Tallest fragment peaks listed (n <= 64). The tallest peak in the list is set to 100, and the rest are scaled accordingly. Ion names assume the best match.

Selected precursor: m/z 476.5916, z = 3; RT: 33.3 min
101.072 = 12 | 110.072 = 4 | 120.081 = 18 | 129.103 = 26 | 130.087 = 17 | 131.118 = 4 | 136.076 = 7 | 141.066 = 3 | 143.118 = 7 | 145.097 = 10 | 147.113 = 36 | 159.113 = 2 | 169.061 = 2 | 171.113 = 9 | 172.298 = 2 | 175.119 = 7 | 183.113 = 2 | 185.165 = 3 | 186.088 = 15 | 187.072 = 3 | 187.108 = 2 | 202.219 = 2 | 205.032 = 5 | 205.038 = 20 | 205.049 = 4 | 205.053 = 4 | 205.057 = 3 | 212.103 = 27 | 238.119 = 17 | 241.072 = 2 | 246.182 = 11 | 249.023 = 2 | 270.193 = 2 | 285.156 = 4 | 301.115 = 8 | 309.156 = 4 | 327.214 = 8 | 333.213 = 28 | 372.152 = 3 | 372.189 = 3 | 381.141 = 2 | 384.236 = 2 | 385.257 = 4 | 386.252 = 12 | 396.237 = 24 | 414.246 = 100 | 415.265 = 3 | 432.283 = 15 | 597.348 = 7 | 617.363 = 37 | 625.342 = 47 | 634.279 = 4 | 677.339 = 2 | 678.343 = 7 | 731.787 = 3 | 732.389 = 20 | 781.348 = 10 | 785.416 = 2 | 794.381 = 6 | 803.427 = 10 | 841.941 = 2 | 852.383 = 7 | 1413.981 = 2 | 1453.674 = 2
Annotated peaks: 147.113: y1 | 246.182: y2 | 333.213: y3 | 432.283: y4 | 617.363: y6 | 732.389: y7 | 803.427: y8 | 270.193: b2 | 327.214: b3 | 414.246: b4 | 625.342: b6 | 129.103: y1-H2O | 130.087: y1-NH3 | 785.416: y8-H2O | 396.237: b4-H2O | 794.381: b8-NH3 | 386.252: a4 | 597.348: a6 | 143.118: int LG-CO | 159.113: int VS-CO | 171.113: int LG | 186.088: int NA | 187.072: int AD | 187.108: int VS | 212.103: int PN | 285.156: int GQV | 301.115: int NAD | 372.152: int ADGQ | 372.189: int GQVS | 101.072: Q immonium
ID: RLGSPNADGQVSVK 99%
Modified residues: none
Bonds covered: 10 of 13
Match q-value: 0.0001
Neutral mass: 1426.753 Da

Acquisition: The proteins were cleaved with trypsin. Acquired on Q Exactive.